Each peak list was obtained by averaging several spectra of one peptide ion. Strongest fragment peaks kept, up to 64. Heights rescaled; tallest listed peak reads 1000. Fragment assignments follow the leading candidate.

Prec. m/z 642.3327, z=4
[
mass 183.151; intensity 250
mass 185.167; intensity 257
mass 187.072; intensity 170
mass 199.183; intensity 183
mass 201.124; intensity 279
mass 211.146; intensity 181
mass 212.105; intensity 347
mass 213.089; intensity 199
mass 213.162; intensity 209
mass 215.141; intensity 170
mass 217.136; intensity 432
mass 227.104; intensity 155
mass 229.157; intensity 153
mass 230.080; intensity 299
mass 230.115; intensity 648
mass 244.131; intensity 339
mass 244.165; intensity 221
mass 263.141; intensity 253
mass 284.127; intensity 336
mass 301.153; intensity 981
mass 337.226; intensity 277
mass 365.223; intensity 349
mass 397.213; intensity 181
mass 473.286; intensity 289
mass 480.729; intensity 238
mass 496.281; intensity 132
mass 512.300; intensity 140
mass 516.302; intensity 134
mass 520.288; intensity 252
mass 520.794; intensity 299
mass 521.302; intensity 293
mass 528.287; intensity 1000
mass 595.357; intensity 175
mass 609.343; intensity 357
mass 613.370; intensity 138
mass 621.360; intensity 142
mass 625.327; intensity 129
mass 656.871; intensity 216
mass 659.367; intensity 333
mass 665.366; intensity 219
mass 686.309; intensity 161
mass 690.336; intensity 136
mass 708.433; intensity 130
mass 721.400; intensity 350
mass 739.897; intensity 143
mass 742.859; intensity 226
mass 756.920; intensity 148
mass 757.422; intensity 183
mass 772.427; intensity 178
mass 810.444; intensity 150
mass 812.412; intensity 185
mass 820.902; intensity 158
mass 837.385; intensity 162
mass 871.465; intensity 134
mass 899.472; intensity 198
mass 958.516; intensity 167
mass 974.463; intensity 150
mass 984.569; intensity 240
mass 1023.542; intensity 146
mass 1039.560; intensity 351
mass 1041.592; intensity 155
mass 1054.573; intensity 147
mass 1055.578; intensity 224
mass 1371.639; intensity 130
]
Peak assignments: b6-H2O at 595.357, b6 at 613.370, y10++ at 686.309, b7-H2O at 708.433, y11++ at 742.859, y13-NH3++ at 812.412, y13++ at 820.902, y6 at 837.385, b17++ at 958.516, y7 at 974.463, b18-NH3++ at 1023.542, y10 at 1371.639
Proposed sequence: QKIATAIAEGVISYFHWFDNQK
Estimated probability: 90%
Formula: C120H176N30O33
Bonds covered: 7 of 21
Protein match: N-acetylmuramoyl-L-alanine amidase AmiA (amiA, P36548)

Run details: Sample source (organism): Escherichia coli. Note that fragmentation was by HCD.